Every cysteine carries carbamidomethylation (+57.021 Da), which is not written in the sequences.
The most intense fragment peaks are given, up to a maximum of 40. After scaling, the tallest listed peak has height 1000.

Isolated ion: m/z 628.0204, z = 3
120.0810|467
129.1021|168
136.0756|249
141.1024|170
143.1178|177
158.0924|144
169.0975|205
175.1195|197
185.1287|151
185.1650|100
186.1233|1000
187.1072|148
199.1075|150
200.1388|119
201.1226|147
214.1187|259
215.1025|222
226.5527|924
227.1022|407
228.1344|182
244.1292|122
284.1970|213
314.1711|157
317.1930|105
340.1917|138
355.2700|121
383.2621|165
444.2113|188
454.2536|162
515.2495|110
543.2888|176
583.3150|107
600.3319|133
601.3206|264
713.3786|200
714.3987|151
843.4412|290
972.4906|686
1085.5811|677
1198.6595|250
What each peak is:
972.4906	y9
1085.5811	y10
543.2888	y10^2
1198.6595	y11
215.1025	b2
314.1711	b3
129.1021	y1-H2O
187.1072	a2
284.1970	int(IGL)
383.2621	int(VIGL)
Assignment: VDVIGLSILSGAHLSICK
Match probability: 0.90
Other contenders: nothing close
Mods: only the fixed ones; Chemical formula: C83H144N22O25S; Calculated monoisotopic mass: 1881.0394 Da; Precursor error: +0.0 ppm; Species: Fervidobacterium changbaicum; Neutral mass: 1881.039 Da; Termini: one end was not made by the enzyme; Order taken from the database: V1-D2, I4-S7, S10-K18

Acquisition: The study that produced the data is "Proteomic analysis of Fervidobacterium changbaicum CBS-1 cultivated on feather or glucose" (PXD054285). Organism(s): Fervidobacterium changbaicum. Sample details: strain: CBS-1; genome: CP026721. Cleaved with trypsin. Mass spectrometer used: Orbitrap Exploris 480.